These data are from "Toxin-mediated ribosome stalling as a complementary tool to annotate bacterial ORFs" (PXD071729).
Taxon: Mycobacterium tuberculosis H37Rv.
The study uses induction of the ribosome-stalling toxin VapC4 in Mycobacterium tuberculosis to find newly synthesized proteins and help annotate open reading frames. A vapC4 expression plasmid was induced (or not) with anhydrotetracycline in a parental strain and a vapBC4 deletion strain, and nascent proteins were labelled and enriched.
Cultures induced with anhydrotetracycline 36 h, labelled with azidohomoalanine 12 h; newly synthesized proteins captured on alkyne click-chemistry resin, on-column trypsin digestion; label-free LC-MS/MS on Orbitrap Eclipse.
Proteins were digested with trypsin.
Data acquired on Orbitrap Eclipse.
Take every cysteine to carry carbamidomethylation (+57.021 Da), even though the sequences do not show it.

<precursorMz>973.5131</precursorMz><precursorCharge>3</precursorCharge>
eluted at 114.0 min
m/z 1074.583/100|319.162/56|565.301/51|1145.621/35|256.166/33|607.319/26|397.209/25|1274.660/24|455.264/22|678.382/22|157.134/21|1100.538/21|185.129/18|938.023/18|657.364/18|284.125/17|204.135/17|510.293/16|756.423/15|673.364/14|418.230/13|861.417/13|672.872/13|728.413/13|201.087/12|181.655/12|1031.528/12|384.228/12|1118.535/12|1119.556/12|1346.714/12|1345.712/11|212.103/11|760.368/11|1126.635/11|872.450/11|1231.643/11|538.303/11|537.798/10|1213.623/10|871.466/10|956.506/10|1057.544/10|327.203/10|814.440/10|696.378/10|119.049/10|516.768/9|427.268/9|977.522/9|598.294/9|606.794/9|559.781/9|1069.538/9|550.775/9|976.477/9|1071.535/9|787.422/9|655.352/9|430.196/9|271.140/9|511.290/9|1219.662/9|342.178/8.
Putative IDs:
1. ALAAGASTAM(+15.99)LGSLLAGTAEAPGELIFVN(+0.98)GK 0.99
Modifications: oxidation on M10 and deamidation on N29; Calculated monoisotopic mass: 2917.5107 Da; Error: +2.3 ppm; Intensity explained: 70%; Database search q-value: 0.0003
Peak annotations:
a2	157.134
b2	185.129
AE internal	201.087
y2	204.135
b3	256.166
AAGA internal	271.140
PGE internal	284.125
y3	319.162
b4	327.203
b5	384.228
PGEL internal	397.209
y4	418.230
a6	427.268
b6	455.264
PGELI internal	510.293
y10^2	537.798
y10^2+i	538.303
y5	565.301
PGELIF internal	657.364
y13^2	673.364
y6	678.382
b9-H2O	696.378
b10	861.417
b11-H2O	956.506
y9	977.522
b12	1031.528
y10-NH3	1057.544
y10	1074.583
b13-H2O	1100.538
b13	1118.535
y11	1145.621
b14-H2O	1213.623
b14	1231.643
y12	1274.660
y13	1345.712
y13+i	1346.714